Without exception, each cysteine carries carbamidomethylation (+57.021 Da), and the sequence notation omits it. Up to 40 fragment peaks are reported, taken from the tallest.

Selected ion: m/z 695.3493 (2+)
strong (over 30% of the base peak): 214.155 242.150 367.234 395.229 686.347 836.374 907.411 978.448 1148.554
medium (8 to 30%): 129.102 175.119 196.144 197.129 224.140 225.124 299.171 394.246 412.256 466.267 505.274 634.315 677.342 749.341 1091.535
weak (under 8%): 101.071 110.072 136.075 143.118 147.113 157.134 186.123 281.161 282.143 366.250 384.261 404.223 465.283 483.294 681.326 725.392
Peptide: QLGLAASDETTQR [0.99]
PTMs: none
Chemical formula: C56H96N18O23
Calculated monoisotopic mass: 1388.6896 Da
Bond coverage: 10 of 12
Observed mass: 1388.684 Da
Peak labels: precursor-H2O^2 686.347 | y8 907.411 | y9 978.448 | y11 1148.554 | y7 836.374 | a2 214.155 | b4-NH3 395.229 | b2 242.150 | b5-NH3 466.267 | b3 299.171 | y5 634.315 | y6 749.341 | y1 175.119 | b2-H2O 224.140 | y10 1091.535 | b4-H2O 394.246 | b2-NH3 225.124 | y4 505.274 | b4 412.256 | a1 101.071 | b3-H2O 281.161 | a4 384.261 | b3-NH3 282.143 | b5 483.294 | b5-H2O 465.283 | y3 404.223

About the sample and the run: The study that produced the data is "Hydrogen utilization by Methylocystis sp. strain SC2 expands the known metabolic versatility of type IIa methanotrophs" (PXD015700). The origin of the sample is Methylocystis hydrogenophila. The sample: strain: SC2; material: cells. The protease here was trypsin. Spectra were acquired on Q Exactive.